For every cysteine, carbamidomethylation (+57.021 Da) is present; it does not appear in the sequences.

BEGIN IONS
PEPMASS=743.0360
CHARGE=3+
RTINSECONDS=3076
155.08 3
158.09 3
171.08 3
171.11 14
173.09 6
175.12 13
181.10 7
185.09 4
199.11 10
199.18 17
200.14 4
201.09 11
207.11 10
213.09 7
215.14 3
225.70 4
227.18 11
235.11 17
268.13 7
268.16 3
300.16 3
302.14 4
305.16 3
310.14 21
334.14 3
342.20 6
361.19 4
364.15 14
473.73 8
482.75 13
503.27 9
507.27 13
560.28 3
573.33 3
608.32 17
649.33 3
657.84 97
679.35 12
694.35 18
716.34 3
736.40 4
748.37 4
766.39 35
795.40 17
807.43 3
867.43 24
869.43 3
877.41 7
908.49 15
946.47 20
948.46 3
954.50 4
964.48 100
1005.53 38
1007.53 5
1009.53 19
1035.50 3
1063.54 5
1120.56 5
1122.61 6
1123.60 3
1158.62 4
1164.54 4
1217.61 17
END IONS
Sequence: LLDSTGEFTAEVPTSATGQFR (prob. 99%)
PTMs: none | Formula: C97H151N25O35 | Protein's organism: Streptomyces peucetius | Observed mass: 2226.086 Da | Order taken from the database: S4-E7, F8-A10, G18-F20
Labelled peaks: 964.48 [y(9)] | 766.39 [y(7)] | 867.43 [y(8)] | 199.18 [a(2)] | 608.32 [y(5)] | 171.11 [internal PT-CO] | 175.12 [y(1)] | 507.27 [y(4)] | 482.75 [y(9)^2] | 679.35 [y(6)] | 227.18 [b(2)] | 201.09 [internal AE] | 199.11 [internal PT] | 473.73 [y(9)-H2O^2] | 181.10 [internal PT-H2O] | 342.20 [b(3)] | 173.09 [internal TA] | 1063.54 [y(10)] | 748.37 [y(7)-H2O] | 1164.54 [b(11)] | 716.34 [b(7)] | 1035.50 [b(10)] | 334.14 [internal GEF] | 155.08 [internal TA-H2O] | 305.16 [y(2)-NH3] | 300.16 [internal AEV] | 158.09 [y(1)-NH3]

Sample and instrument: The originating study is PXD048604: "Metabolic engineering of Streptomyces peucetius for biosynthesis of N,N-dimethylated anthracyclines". The sample comes from Streptomyces peucetius subsp. caesius. The industrial Streptomyces peucetius strain G001 was engineered with aclarubicin and rhodomycin pathway genes and a dnrS deletion to produce N,N-dimethylated anthracyclines. Label-free quantitative proteomics of the engineered strain MAG304, grown in E1 medium and harvested after 2, 3 or 4 days, was used to check whether the P450 DoxA is abundant enough. The enzyme used for digestion was trypsin. MS2 spectra: HCD, acquired on Q Exactive HF.